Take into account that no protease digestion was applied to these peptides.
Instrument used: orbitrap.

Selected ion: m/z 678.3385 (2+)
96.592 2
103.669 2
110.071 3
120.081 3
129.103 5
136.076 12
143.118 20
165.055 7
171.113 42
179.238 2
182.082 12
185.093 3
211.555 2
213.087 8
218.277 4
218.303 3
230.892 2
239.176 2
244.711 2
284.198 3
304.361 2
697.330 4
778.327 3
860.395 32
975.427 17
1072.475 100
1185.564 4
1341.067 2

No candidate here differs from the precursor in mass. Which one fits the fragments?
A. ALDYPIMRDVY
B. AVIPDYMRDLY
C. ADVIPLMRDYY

Selected: B, AVIPDYMRDLY.

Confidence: near certain, 99%
Interpreted peaks: y1 +Y = 182.082; y5 = 697.330; y6 +Y = 860.395; y7 +D = 975.427; y8 +P = 1072.475; y9 +I = 1185.564; b2 +AV = 171.113; b3 +I = 284.198; a2 = 143.118; internal-PD-CO = 185.093; internal-PD = 213.087; imm Y = 136.076